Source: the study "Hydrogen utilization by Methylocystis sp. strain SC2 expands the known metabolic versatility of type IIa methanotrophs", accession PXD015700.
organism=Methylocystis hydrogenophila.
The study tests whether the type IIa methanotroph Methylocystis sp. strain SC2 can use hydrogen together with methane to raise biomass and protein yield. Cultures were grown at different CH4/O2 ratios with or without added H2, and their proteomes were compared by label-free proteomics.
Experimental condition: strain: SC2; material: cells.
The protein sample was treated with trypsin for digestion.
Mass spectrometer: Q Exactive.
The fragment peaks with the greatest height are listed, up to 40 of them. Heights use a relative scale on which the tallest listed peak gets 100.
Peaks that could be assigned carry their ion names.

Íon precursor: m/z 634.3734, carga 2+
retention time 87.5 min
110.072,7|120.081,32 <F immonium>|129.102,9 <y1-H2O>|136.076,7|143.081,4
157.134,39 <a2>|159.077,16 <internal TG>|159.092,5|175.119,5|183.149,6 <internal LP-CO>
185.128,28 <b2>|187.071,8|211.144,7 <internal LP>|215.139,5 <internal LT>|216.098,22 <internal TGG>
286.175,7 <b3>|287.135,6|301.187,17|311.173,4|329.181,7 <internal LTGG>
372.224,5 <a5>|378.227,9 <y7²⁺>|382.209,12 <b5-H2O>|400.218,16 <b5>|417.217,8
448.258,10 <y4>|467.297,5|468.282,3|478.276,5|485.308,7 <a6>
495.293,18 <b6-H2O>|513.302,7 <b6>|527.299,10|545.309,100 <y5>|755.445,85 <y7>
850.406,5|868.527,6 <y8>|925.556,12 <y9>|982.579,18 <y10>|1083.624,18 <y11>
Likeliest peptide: ALTGGLPLPPGFK (confidence 0.99)
Share of listed intensity explained: 83%
Cleavages seen: 7 of 12
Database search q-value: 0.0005
Neutral mass: 1266.732 Da
Order not shown by the fragments: A1-L2, P7-L8, P10-K13